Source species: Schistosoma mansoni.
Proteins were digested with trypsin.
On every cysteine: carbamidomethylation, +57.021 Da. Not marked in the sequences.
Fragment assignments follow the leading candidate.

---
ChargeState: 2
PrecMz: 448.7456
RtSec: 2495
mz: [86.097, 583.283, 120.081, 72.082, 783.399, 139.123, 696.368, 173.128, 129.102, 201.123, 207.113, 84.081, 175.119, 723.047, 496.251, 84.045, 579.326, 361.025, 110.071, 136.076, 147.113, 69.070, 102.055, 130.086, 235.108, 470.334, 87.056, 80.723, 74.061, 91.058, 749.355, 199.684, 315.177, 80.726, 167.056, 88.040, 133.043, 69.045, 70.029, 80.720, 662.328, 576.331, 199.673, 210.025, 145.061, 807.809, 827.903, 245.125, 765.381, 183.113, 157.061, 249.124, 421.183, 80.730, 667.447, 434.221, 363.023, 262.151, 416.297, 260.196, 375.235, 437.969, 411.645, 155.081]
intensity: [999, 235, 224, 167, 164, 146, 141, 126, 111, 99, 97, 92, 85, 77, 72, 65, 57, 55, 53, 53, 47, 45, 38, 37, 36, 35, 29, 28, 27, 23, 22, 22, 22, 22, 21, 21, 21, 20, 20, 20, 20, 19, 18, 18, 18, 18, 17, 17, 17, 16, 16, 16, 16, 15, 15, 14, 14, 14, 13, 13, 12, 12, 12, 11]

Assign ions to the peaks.
Imm-L/I 86.097
Imm-F 120.081
a2 173.128
y1 175.119
b2-H2O 183.113
b2 201.123
int SF-CO 207.113
int SF 235.108
y2-NH3 245.125
y2 262.151
y4 496.251
y5 583.283
y6 696.368
y7 783.399

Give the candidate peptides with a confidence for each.
1. ISISSFSR (99%)